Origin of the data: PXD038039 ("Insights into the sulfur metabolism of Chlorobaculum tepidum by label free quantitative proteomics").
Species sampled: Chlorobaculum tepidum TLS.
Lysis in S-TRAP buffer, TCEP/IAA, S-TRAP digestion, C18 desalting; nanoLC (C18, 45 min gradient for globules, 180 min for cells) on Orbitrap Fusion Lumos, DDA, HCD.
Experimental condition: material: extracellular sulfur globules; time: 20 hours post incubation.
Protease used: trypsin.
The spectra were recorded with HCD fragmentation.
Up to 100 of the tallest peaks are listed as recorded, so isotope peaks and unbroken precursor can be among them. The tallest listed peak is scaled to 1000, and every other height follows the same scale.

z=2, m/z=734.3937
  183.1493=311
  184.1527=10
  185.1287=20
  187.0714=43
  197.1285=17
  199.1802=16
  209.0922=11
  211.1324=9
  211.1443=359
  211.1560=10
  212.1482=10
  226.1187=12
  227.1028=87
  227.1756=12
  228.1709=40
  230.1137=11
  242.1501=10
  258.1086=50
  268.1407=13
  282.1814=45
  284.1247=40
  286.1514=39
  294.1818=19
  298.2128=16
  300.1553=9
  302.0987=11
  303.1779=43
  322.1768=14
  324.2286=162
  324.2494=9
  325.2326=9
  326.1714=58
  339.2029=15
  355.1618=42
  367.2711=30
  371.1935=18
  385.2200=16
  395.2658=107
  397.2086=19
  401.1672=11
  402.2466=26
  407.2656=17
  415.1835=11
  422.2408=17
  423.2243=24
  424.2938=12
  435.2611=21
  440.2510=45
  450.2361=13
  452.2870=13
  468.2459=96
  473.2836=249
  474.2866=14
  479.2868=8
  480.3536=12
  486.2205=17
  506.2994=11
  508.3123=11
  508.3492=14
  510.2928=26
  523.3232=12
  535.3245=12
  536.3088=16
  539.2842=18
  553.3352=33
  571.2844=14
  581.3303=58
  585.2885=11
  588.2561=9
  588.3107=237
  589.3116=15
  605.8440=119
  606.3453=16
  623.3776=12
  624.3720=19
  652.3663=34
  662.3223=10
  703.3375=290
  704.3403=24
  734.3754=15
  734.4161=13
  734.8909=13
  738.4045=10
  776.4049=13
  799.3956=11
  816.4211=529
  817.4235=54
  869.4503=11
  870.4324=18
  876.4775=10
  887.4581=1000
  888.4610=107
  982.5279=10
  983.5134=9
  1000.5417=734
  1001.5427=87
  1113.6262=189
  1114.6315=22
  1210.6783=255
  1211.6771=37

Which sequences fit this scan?
AGEPLLALDDAVQR
Confidence: high, 99%

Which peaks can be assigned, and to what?
887.4581 is y(8), 1000.5417 is y(9), 816.4211 is y(7), 211.1443 is internal PL, 183.1493 is internal PL-CO, 703.3375 is y(6), 1210.6783 is y(11), 473.2836 is y(4), 588.3107 is y(5), 1113.6262 is y(10), 324.2286 is internal PLL, 605.8440 is y(11)++, 395.2658 is internal PLLA, 888.4610 is y(8) 13C, 468.2459 is b(5), 227.1028 is internal EP, 1001.5427 is y(9) 13C, 581.3303 is b(6), 817.4235 is y(7) 13C, 258.1086 is b(3), 440.2510 is a(5), 303.1779 is y(2), 187.0714 is internal GE, 355.1618 is b(4), 284.1247 is internal GEP, 286.1514 is y(2)-NH3, 1211.6771 is y(11) 13C, 652.3663 is b(7), 553.3352 is a(6), 402.2466 is y(3), 704.3403 is y(6) 13C, 1114.6315 is y(10) 13C, 185.1287 is internal LA, 397.2086 is internal GEPL, 624.3720 is a(7), 870.4324 is y(8)-NH3, 298.2128 is internal LLA, 606.3453 is y(11)++ 13C, 199.1802 is internal LL-CO, 385.2200 is y(3)-NH3, 589.3116 is y(5) 13C, 474.2866 is y(4) 13C, 508.3492 is internal PLLAL, 571.2844 is y(5)-NH3, 450.2361 is b(5)-H2O, 623.3776 is internal PLLALD, 227.1756 is internal LL, 799.3956 is y(7)-NH3, 230.1137 is a(3), 415.1835 is internal ALDD, 401.1672 is internal DDAV, 302.0987 is internal DDA, 209.0922 is internal EP-H2O, 869.4503 is y(8)-H2O, 212.1482 is internal PL 13C, 184.1527 is internal PL-CO 13C, 982.5279 is y(9)-H2O, 983.5134 is y(9)-NH3, 325.2326 is internal PLL 13C, 300.1553 is internal ALD

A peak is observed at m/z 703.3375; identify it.
m/z 703.3375 corresponds to y(6), i.e. the last 6 residues (DDAVQR), charge 1+.